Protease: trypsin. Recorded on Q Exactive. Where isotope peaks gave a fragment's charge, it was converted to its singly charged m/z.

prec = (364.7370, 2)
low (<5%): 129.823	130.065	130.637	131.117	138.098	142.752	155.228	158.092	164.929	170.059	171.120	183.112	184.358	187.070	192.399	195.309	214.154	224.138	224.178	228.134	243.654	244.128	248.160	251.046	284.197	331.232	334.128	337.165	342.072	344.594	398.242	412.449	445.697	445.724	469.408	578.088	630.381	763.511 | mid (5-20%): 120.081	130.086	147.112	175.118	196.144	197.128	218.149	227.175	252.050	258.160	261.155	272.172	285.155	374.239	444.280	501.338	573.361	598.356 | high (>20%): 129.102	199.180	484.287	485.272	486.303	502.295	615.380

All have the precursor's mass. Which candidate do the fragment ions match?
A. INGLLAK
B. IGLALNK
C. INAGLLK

A

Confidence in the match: high, 90%
Also possible: IIQGVAK - very low, 5%
Marked peaks for the first candidate: y1-H2O at 129.10; y1-NH3 at 130.09; y1 at 147.11; y2 at 218.15; b2 at 228.13; int(GLL) at 284.20; b3 at 285.16; y3 at 331.23; b4 at 398.24; y5 at 501.34; y6-NH3 at 598.36; y6 at 615.38